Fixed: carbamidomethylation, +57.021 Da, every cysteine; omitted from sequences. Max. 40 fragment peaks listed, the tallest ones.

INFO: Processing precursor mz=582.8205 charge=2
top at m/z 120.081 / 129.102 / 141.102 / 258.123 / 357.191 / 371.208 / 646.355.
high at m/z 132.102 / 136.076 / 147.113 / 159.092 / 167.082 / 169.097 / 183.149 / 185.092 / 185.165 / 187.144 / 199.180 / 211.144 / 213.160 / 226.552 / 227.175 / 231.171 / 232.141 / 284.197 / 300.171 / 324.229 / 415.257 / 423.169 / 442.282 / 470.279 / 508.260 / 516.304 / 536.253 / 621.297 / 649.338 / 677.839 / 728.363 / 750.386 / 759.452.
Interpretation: AFM(ox)GIITPSVL [almost certain]
Mods: oxidation on M3
Calculated mass: 1163.6260 Da
Matched intensity: 28%
Backbone bonds with an ion: 6 of 10
Source protein: Zn-dependent protease-like protein (Ferpe_1908, H9UEL4)
Protein positions: 415-425
Measured neutral mass: 1163.626 Da
Assignments:
132.102: y1
231.171: y2
415.257: y4
516.304: y5
423.169: b4
536.253: b5
649.338: b6
750.386: b7
213.160: y2-H2O
508.260: a5
284.197: internal-GII
120.081: imm(F)

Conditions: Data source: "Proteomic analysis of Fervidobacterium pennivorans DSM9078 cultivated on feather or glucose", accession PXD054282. Origin (species): Fervidobacterium pennivorans DSM 9078. Sample details: strain: DSM 9078; genome: CP003260. Proteins were digested with trypsin. Note that the instrument was Orbitrap Exploris 480.